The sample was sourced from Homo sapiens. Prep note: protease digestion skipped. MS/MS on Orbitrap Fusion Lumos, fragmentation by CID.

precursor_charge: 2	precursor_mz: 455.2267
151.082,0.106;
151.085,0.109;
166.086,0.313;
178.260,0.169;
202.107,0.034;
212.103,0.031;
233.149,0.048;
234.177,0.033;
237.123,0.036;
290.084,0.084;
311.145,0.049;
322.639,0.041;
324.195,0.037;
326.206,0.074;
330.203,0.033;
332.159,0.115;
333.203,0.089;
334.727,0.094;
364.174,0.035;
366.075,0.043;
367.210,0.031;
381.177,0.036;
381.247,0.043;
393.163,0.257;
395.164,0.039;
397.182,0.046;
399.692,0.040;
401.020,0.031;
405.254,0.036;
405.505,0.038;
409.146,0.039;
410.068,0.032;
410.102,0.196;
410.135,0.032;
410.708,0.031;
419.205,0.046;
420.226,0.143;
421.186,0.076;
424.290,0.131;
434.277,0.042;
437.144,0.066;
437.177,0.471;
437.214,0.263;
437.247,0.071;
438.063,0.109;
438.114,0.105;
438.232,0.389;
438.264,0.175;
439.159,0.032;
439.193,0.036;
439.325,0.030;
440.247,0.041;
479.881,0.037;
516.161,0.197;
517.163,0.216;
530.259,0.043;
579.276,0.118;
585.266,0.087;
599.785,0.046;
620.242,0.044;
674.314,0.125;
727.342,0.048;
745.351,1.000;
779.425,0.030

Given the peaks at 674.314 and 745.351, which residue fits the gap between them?
The gap equals 71.037 and corresponds to alanine (A), which has a residue mass of 71.037.

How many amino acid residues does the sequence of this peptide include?
It contains 9 residues.

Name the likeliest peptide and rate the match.
SPFPTGSAF-[Amidated], 90%

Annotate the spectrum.
745.35 b8; 674.31 b7; 332.16 b3; 727.34 b8-H2O; 530.26 b5